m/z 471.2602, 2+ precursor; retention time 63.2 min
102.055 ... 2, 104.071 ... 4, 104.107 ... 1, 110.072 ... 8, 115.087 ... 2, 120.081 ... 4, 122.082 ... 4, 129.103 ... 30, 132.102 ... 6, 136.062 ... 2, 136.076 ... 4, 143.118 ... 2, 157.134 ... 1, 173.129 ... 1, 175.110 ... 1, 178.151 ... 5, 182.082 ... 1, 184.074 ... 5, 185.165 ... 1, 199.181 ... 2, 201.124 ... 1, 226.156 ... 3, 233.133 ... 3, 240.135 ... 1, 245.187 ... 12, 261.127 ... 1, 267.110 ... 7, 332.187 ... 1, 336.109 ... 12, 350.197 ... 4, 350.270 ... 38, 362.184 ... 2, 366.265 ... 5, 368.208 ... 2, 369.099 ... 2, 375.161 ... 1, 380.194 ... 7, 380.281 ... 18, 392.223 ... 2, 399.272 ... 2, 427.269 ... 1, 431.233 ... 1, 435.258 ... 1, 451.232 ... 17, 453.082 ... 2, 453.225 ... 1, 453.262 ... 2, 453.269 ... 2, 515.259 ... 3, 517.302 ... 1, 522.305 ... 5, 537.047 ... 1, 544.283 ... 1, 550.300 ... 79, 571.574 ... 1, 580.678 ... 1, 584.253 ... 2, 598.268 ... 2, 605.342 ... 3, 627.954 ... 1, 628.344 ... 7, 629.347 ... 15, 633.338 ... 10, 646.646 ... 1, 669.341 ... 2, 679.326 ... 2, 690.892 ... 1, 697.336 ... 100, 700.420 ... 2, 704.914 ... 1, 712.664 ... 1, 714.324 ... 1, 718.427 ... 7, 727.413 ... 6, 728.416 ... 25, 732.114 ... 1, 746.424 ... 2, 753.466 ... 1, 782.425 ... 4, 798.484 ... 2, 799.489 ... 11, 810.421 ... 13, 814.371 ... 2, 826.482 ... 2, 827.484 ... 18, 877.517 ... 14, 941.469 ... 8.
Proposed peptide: HEIAVM[Oxidation]LL - 99%
Modifications: oxidation on M6 | Theoretical neutral mass: 940.5052 Da | Mass error: +0.7 ppm | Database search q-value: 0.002 | Protein's organism: Homo sapiens | Order taken from the database: H1-E2
Marked peaks: Imm-E 102.06; Imm-H 110.07; y1 132.10; internal M[Oxidation]L-CO 233.13; y2 245.19; internal M[Oxidation]L 261.13; b2 267.11; b3-H2O 362.18; b3 380.19; y3 392.22; internal IAVM[Oxidation] 431.23; b4 451.23; a5 522.31; b5 550.30; b6-CH4SO 633.34; a6 669.34; b6-H2O 679.33; b6 697.34; b7-CH4SO 746.42; a7 782.43; b7 810.42

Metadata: Sample: Homo sapiens. Experimental condition: strain: HCT116; material: colon cancer cells. Note that the peptides were measured with no protease digestion. MS instrument: Orbitrap Fusion Lumos.